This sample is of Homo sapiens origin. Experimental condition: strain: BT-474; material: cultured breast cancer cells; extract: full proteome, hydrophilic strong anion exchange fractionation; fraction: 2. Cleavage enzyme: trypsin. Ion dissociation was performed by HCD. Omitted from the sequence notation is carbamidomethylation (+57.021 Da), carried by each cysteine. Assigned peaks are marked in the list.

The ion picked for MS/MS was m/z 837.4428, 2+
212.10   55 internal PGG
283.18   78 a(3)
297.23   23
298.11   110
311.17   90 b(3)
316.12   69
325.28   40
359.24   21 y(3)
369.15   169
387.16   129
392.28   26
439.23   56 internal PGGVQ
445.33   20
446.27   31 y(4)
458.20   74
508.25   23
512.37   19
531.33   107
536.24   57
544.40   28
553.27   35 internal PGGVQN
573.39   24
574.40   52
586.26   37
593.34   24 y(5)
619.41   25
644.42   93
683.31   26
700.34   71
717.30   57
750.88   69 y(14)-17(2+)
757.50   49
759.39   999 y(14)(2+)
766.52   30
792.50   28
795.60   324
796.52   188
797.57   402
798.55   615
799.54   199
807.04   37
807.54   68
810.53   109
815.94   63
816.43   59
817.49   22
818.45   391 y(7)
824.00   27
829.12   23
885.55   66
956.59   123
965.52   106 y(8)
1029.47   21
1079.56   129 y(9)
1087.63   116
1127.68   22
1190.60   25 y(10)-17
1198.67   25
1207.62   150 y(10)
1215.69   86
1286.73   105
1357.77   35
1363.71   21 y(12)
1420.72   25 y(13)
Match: [Carbamyl]-LPGGVQNFPQFSALR [99%]
Modifications: carbamylation on the N-terminus
Intensity explained: 36%
From protein: E3 ubiquitin-protein ligase HUWE1 (HUWE1, Q7Z6Z7)
Residues: 1226-1240
Protein's organism: Homo sapiens
Residues whose order the peaks leave open: G4-V5, P9-Q10, A13-R15